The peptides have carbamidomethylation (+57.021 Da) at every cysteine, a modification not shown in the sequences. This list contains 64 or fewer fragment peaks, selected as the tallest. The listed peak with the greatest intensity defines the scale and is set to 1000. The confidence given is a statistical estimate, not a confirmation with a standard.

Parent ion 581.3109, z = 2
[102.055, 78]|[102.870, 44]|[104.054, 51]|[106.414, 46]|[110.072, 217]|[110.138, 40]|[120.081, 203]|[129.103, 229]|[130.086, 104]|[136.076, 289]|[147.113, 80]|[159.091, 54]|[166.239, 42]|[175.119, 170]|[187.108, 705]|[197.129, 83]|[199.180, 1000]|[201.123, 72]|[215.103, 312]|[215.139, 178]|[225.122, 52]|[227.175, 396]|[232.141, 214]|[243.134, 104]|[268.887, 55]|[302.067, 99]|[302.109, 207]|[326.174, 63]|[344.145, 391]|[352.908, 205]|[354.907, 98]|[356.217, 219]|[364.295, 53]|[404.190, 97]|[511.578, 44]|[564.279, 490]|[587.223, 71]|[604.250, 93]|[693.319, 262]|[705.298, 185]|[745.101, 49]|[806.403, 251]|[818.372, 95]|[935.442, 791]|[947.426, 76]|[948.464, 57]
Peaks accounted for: 175.119 [y1], 564.279 [y4], 693.319 [y5], 806.403 [y6], 935.442 [y7], 227.175 [b2], 356.217 [b3], 199.180 [a2], 215.139 [internal IE-28], 225.122 [internal IE-18], 243.134 [internal IE], 102.055 [imm. E], 136.076 [imm. Y]
Interpretation: LIEIEPYER - 99%
Modifications: none
Elemental formula: C53H84N12O17
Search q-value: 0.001
Neutral mass: 1160.607 Da
Order not fixed by the main ion series: P6-E8

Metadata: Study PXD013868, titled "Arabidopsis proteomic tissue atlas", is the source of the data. Biological source: Arabidopsis thaliana. Recorded for this sample: strain: Columbia-0; genotype: wild type. Cleaved with trypsin. Instrument used: Q Exactive HF. Fragmentation used: HCD.